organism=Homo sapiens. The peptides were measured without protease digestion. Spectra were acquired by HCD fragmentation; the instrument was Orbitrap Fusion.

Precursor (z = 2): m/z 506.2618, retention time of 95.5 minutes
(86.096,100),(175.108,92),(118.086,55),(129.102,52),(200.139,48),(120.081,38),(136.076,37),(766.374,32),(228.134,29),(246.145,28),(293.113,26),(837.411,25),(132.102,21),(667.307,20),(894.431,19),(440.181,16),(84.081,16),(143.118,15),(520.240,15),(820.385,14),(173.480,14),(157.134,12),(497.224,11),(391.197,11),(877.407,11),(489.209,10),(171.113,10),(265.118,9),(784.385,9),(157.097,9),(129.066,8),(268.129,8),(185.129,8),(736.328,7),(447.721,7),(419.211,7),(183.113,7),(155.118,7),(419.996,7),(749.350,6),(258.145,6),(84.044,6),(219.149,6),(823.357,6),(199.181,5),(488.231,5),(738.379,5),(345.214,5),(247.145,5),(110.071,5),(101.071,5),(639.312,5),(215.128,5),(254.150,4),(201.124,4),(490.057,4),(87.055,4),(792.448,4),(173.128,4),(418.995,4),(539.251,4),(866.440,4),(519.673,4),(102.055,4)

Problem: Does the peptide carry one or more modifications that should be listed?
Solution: Negative.

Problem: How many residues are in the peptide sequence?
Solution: The peptide is 9 residues long.

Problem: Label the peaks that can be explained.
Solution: y1 +V (118.086), y2 +G (175.108), y3 +A (246.145), y4 +V (345.214), y7 +YEF (784.385), b2 +NI (228.134), b3 +Y (391.197), b4 +E (520.240), b5 +F (667.307), b6 +V (766.374), b7 +A (837.411), b8 +G (894.431), y2-H2O (157.097), b6-NH3 (749.350), b7-NH3 (820.385), b8-NH3 (877.407), a1 (87.055), a2 (200.139), a5 (639.312), a6 (738.379), a8 (866.440), AG-CO internal (101.071), AG internal (129.066), VA-CO internal (143.118), VA internal (171.113), FV-CO internal (219.149), FV internal (247.145), YE-CO internal (265.118), YE internal (293.113), YEF internal (440.181), YEFV internal (539.251), Imm-E-H2O (84.044), Imm-L/I (86.096), Imm-E (102.055), Imm-F (120.081), Imm-Y (136.076)

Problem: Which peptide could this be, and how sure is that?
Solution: NIYEFVAGV (very strong, 99%)

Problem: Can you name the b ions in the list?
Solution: b2, b3, b4, b5, b6, b7 and b8.

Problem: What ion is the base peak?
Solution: For m/z 86.096, the assignment is Imm-L/I: the immonium ion of leucine or isoleucine.

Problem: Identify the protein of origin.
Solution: von Willebrand factor A domain-containing protein 5A (VWA5A, O00534), residues 25 to 33.